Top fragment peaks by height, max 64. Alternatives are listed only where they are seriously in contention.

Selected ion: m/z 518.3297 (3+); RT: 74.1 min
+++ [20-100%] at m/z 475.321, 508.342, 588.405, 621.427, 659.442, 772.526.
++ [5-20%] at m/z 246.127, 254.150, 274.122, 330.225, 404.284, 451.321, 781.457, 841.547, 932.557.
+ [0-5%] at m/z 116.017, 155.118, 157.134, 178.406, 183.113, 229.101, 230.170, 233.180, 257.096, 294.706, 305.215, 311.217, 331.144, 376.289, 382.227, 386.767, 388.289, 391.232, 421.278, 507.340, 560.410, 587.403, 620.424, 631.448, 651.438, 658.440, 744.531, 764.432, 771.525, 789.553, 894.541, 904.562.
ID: (+304.21)-VALALC(+57.02)LGK(+304.21)
Assignment confidence: 0.99
Not ruled out: none
Chemical formula: C58[13C]14H127N13[15N]4O17S
Theoretical neutral mass: 1551.9668 Da
Explained intensity: 86%
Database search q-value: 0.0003
Species: Homo sapiens
Measured neutral mass: 1551.967 Da
Order taken from the database: none
Marked peaks:
y1 +K(+304.21) 451.32
y2 +G 508.34
y3 +L 621.43
y3^2 311.22
y4 +C(+57.02) 781.46
y4^2 391.23
y5 +L 894.54
b1 +(+304.21)-V 404.28
b2 +A 475.32
b3 +L 588.41
b4 +A 659.44
b5 +L 772.53
b6 +C(+57.02) 932.56
y4-17 764.43
a1 376.29
a3 560.41
a4 631.45
a5 744.53
a6 904.56
internal LC(+57.02)-28 246.13
internal LC(+57.02) 274.12
internal C(+57.02)LG 331.14
tag ion 305.22

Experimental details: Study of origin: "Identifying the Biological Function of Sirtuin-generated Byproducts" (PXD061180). Source organism: Homo sapiens. Conditions of this sample: strain: HCT116; material: cell lysate; extract: soluble fraction after 48-58 °C heat gradient; multiplexed treatments: water control, O-acetyl-ADP-ribose, ADP-ribose, nicotinamide, NAD, AMP (1 mM each). Proteins were proteolysed with trypsin. Peptides were fragmented with HCD and the spectra were recorded on Orbitrap Fusion Lumos.